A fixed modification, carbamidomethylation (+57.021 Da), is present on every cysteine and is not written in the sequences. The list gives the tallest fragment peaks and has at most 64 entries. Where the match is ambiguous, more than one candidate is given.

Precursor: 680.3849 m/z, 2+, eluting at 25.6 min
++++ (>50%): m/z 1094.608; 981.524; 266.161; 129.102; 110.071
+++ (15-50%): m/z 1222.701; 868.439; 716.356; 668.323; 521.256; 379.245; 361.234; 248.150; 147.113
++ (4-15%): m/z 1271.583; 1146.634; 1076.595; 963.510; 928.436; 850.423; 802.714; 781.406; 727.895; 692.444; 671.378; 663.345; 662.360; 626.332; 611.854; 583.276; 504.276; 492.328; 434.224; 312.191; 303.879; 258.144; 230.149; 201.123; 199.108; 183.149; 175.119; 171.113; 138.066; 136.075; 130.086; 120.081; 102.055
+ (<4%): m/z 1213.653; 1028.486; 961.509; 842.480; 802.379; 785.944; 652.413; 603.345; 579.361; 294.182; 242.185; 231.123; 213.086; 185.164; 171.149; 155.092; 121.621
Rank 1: HKIISIFSGTEK (0.99)
Chemical formula: C62H102N16O18; Precursor error: -0.4 ppm; Intensity explained: 79%; Cleavages seen: 9 of 11; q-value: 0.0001; From protein: Serine/threonine-protein kinase PAK 2 (PAK2, Q13177); Species: Homo sapiens; Measured neutral mass: 1358.755 Da; Order taken from the database: G9-E11
Identified fragments:
| m/z | ion |
|---|---|
| 102.055 | imm. E |
| 110.071 | imm. H |
| 120.081 | imm. F |
| 129.102 | y_1-18 |
| 130.086 | y_1-17 |
| 147.113 | y_1 |
| 201.123 | int(IS) |
| 242.185 | int(KI) |
| 248.150 | b_2-18 |
| 258.144 | y_2-18 |
| 266.161 | b_2 |
| 361.234 | b_3-18 |
| 379.245 | b_3 |
| 434.224 | y_4 |
| 492.328 | b_4 |
| 521.256 | y_5 |
| 579.361 | b_5 |
| 603.345 | y_11-17^2+ |
| 611.854 | y_11^2+ |
| 668.323 | y_6 |
| 671.378 | precursor-18^2+ |
| 692.444 | b_6 |
| 781.406 | y_7 |
| 850.423 | y_8-18 |
| 868.439 | y_8 |
| 963.510 | y_9-18 |
| 981.524 | y_9 |
| 1076.595 | y_10-18 |
| 1094.608 | y_10 |
| 1213.653 | b_11 |
| 1222.701 | y_11 |

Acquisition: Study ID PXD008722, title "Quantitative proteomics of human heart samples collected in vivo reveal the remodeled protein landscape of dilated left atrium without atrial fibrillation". Species: Homo sapiens. Recorded for this sample: material: right atrium biopsy; clinical group: mitral valve regurgitation; fraction: 5. The sample was digested using trypsin. Which instrument and fragmentation? Q Exactive and HCD.